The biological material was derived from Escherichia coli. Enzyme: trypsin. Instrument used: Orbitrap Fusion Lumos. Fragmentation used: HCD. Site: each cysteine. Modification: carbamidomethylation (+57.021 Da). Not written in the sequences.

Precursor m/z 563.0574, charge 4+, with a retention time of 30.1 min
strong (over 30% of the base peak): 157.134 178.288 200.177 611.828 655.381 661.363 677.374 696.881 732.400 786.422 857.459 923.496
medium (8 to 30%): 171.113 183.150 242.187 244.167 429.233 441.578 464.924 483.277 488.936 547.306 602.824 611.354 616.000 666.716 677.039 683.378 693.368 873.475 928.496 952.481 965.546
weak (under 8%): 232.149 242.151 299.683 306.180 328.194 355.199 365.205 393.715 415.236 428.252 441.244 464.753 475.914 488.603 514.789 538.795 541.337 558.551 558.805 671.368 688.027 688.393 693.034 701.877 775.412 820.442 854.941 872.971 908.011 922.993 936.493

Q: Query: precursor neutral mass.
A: It comes to 2248.200 Da, via (m/z − 1.00728) × 4.

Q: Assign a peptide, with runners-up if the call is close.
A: {"KGEILGGMAAVEQPEKPAAQPK": "high"}

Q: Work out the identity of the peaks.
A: 696.881 -> y13++, 661.363 -> y12++, 732.400 -> y14++, 786.422 -> b8, 655.381 -> b7, 611.828 -> y11++, 857.459 -> b9, 965.546 -> y9, 928.496 -> b10, 483.277 -> y9++, 429.233 -> b9++, 547.306 -> y10++, 611.354 -> y6, 244.167 -> y2, 171.113 -> int(LG), 464.924 -> y13+++, 602.824 -> y11-H2O++, 558.805 -> p-NH3++++, 393.715 -> b8++, 464.753 -> b10++, 538.795 -> y10-NH3++, 558.551 -> p-H2O++++, 365.205 -> y10+++, 428.252 -> b4, 854.941 -> y17++, 541.337 -> b5, 355.199 -> y3-NH3, 328.194 -> b7++, 242.151 -> int(AAV), 441.244 -> y12+++, 488.603 -> y14+++, 299.683 -> b6++, 306.180 -> y6++

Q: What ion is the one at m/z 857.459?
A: mz=857.459; ion=b9; description=the first 9 residues (KGEILGGMA), charge 1+

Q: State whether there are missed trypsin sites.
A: It contains 1, located after K1.

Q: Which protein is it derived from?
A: Small ribosomal subunit protein uS3 (rpsC, P0A7V5), residues 204 to 225.

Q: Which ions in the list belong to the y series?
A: y2, y6, y9, y10, y11, y12, y13, y14 and y17.